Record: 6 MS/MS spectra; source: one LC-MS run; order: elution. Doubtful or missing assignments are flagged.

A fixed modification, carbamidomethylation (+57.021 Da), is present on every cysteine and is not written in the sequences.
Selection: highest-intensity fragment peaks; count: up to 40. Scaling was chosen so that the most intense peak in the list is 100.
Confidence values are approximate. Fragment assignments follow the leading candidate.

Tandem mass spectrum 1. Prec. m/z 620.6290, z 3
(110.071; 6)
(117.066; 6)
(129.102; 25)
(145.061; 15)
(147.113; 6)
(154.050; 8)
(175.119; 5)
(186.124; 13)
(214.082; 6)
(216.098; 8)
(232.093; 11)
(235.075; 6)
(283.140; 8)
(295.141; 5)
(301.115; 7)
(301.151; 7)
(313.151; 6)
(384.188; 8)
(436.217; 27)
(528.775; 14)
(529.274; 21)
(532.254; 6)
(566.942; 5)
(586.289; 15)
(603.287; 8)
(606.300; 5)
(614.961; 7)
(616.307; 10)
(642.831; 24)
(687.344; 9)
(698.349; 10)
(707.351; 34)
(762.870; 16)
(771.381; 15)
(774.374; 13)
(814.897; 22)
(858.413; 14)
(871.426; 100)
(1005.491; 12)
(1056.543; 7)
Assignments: 175.119: y1 +R, 529.274: y4 +PQE, 616.307: y5 +S, 687.344: y6 +A, 774.374: y7 +S, 871.426: y8 +P, 436.217: y8^2+, 1056.543: y10 +GK, 528.775: y10^2+, 586.289: y11^2+ +D, 642.831: y12^2+ +L, 707.351: y13^2+ +E, 771.381: y14^2+ +Q, 814.897: y15^2+ +S, 858.413: y16^2+ +S, 145.061: b2 +SG, 232.093: b3 +S, 698.349: y13-H2O^2+, 762.870: y14-NH3^2+, 214.082: b3-H2O, 301.115: b4-H2O, 117.066: a2, 186.124: int GK, 216.098: int SQ, 295.141: int SPQ-H2O, 301.151: int DGK, 313.151: int SPQ, 384.188: int ASPQ
Best hit: SGSSQELDGKPSASPQER (confidence 0.99)
Molecular formula: C74H122N24O32
Calculated mass: 1858.8657 Da
Species: Mus musculus
Order not fixed by the main ion series: S1-G2, G9-K10, P15-E17

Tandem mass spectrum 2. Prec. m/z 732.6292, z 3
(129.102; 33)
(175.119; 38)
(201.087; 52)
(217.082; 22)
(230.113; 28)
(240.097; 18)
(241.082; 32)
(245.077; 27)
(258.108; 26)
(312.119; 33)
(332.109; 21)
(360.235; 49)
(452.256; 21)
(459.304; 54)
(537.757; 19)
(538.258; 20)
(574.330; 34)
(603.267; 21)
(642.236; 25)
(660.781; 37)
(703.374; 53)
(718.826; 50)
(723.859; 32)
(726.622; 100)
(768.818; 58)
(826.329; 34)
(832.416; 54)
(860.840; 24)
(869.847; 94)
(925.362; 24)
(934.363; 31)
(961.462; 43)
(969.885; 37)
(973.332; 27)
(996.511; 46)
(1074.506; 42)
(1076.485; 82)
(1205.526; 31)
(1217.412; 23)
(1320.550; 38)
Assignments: 175.119: y1 +R, 360.235: y3 +GK, 459.304: y4 +V, 574.330: y5 +D, 703.374: y6 +E, 832.416: y7 +E, 961.462: y8 +E, 1076.485: y9 +D, 1205.526: y10 +E, 603.267: y10^2+, 1320.550: y11 +D, 660.781: y11^2+, 768.818: y13^2+ +SE, 826.329: y14^2+ +D, 869.847: y15^2+ +S, 934.363: y16^2+ +E, 969.885: y17^2+ +A, 258.108: b2 +QE, 860.840: y15-H2O^2+, 925.362: y16-H2O^2+, 240.097: b2-H2O, 241.082: b2-NH3, 312.119: b3-NH3, 642.236: b6-H2O, 973.332: b9-H2O, 1217.412: b11-H2O, 230.113: a2, 726.622: prec-H2O^3+, 201.087: int EA, 217.082: int ES, 245.077: int ED, 332.109: int ESD
Best hit: QEAESDSEDEDEEEDVGKR (confidence 0.99)
Molecular formula: C84H130N24O45
Calculated mass: 2194.8622 Da
Species: Mus musculus
Order not fixed by the main ion series: Q1-E2, S7-E8, G17-K18

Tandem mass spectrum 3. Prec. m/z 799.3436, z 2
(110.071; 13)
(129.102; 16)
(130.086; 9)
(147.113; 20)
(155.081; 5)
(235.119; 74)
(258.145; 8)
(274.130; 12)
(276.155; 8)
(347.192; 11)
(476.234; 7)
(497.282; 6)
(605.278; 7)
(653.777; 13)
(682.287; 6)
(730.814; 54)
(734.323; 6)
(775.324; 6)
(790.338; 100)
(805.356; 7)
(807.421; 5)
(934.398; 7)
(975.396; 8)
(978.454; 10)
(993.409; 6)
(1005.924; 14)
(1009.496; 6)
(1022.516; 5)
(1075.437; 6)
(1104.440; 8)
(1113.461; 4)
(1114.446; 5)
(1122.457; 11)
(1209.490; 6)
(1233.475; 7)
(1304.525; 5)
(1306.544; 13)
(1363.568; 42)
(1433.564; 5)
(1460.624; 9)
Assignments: 147.113: y1 +K, 276.155: y2 +E, 347.192: y3 +A, 605.278: y5 +EE, 734.323: y6 +E, 805.356: y7 +A, 934.398: y8 +E, 1209.490: y11 +SGM, 1306.544: y12 +P, 653.777: y12^2+, 1363.568: y13 +G, 682.287: y13^2+, 1460.624: y14 +P, 730.814: y14^2+, 235.119: b2 +HP, 993.409: b10, 1122.457: b11 +E, 129.102: y1-H2O, 130.086: y1-NH3, 258.145: y2-H2O, 274.130: b3-H2O, 775.324: b8-H2O, 975.396: b10-H2O, 1104.440: b11-H2O, 1233.475: b12-H2O, 1304.525: b13-H2O, 1433.564: b14-H2O, 790.338: prec-H2O^2+, 155.081: int PG, 110.071: H immonium
Best hit: HPGPSGMEAEEEAEK (confidence 0.99)
Molecular formula: C65H100N18O27S
Calculated mass: 1596.6726 Da
Species: Mus musculus
Order not fixed by the main ion series: S5-M7

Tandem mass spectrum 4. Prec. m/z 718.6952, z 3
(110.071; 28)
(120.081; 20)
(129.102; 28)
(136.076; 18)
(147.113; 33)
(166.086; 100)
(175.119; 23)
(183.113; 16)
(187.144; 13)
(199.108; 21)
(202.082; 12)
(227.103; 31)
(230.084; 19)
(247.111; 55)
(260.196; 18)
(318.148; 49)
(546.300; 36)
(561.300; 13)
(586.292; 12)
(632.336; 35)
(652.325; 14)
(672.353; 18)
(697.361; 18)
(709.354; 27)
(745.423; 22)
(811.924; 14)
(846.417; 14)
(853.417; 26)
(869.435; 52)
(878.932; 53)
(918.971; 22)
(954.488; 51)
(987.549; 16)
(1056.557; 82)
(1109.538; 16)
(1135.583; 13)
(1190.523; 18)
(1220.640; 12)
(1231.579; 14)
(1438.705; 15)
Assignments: 147.113: y1 +K, 260.196: y2 +I, 672.353: y6, 846.417: y8 +SS, 1056.557: y10 +PL, 1438.705: y14, 811.924: y16^2+ +AL, 869.435: y17^2+ +D, 918.971: y18^2+ +V, 954.488: y19^2+ +A, 247.111: b2 +VM(+15.99), 318.148: b3 +A, 129.102: y1-H2O, 183.113: b2-CH4SO, 697.361: prec-CH4SO^3+, 110.071: H immonium
Best hit: VM(+15.99)AVDALASSHPLSSPADEIK (confidence 0.99)
Molecular formula: C92H152N24O33S
Calculated mass: 2153.0674 Da
Species: Mus musculus
Order not fixed by the main ion series: V1-M2, A6-L7, A8-H11, P12-L13, P16-E19

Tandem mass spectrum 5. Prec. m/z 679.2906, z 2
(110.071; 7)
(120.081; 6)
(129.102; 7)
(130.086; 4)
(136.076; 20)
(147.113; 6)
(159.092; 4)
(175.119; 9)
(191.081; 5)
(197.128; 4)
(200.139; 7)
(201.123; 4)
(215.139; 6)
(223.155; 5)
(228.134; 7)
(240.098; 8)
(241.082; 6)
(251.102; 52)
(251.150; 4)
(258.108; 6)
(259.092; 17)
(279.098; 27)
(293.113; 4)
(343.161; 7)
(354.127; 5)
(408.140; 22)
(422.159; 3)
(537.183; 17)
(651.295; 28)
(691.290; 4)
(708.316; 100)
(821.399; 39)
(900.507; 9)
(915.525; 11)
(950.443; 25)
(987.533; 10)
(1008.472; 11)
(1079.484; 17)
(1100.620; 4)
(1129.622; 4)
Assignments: 175.119: y1 +R, 950.443: y7, 1079.484: y8 +E, 279.098: b2 +DY, 408.140: b3 +E, 251.102: a2, 136.076: Y immonium
Best hit: DYEDLREDM(+15.99)R (confidence 0.80)

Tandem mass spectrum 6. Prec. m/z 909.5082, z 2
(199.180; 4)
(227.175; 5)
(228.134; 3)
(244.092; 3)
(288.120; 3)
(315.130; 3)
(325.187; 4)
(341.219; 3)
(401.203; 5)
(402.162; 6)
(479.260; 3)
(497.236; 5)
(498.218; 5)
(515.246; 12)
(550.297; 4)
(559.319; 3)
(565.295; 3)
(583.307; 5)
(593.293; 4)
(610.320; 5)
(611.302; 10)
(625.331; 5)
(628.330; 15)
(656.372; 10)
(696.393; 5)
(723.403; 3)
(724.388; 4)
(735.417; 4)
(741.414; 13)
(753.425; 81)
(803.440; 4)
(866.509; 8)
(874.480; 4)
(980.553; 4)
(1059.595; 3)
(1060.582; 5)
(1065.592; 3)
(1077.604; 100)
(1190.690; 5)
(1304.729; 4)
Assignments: 559.319: y7, 656.372: y8 +P, 753.425: y9 +P, 866.509: y10 +L, 980.553: y11 +N, 1077.604: y12 +P, 1190.690: y13 +I, 1304.729: y14 +N, 227.175: b2 +IL, 628.330: b6, 741.414: b7 +I, 1065.592: b10 +PNL, 1060.582: y12-NH3, 610.320: b6-H2O, 611.302: b6-NH3, 723.403: b7-H2O, 724.388: b7-NH3, 199.180: a2, 228.134: int NI, 244.092: int EN, 288.120: int SAE, 315.130: int AEN, 325.187: int NIP, 401.203: int LSAE, 402.162: int SAEN, 479.260: int PPGGGL
Best hit: ILSAENIPNLPPGGGLAGK (confidence 0.99)
Molecular formula: C81H136N22O25
Calculated mass: 1817.0047 Da
Species: Mus musculus
Order not fixed by the main ion series: S3-E5, G13-K19

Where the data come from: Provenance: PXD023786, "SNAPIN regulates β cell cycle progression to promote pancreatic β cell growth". The sample was taken from Mus musculus. The study asks how SNAPIN promotes pancreatic beta cell growth. Flag-tagged SNAPIN or an empty vector was expressed in mouse Min6 beta cells and immunoprecipitated with Flag beads in triplicate, and the bound proteins were identified by LC-MS/MS to find SNAPIN-interacting proteins. Recorded for this sample: strain: Min6; material: pancreatic beta cell line cells; treatment: anti-Flag pull-down; extract: Flag immunoprecipitation eluate. The protease used was trypsin. MS/MS on Orbitrap Fusion Lumos, fragmentation by HCD.